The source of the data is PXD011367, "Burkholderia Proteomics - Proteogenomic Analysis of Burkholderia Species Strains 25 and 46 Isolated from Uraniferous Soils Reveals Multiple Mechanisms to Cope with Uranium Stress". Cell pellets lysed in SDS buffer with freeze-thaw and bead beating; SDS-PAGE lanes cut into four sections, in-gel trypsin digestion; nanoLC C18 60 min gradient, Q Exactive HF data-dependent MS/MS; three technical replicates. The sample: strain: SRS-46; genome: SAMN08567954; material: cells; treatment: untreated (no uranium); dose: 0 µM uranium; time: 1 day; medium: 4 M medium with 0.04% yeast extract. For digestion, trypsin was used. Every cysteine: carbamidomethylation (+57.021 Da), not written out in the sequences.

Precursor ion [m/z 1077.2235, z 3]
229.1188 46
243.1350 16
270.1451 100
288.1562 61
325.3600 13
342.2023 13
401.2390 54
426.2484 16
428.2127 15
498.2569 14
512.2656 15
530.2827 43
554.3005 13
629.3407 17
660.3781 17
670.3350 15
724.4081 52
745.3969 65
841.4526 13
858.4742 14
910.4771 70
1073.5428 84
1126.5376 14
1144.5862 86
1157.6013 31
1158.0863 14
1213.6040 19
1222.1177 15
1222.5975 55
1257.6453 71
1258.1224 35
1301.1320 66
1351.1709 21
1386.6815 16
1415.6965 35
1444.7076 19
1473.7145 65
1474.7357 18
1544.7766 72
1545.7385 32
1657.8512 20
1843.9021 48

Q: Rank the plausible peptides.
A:
1. SSLIEVSAEGAQTLGEIASELAYGEGLQAHAK 0.99

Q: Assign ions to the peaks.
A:
ion	m/z
internal EV	229.1188
internal IE	243.1350
b3-H2O+	270.1451
b3+	288.1562
internal IEV	342.2023
b4+	401.2390
y4+	426.2484
internal EGLQ	428.2127
b5-H2O+	512.2656
b5+	530.2827
y5+	554.3005
b6+	629.3407
y7+	724.4081
y9+	910.4771
y10+	1073.5428
y11+	1144.5862
y23++	1157.6013
y24-NH3++	1213.6040
y24++	1222.1177
y12+	1257.6453
y26++	1301.1320
y13+	1386.6815
y14+	1473.7145
y15+	1544.7766
y16+	1657.8512
b19+	1843.9021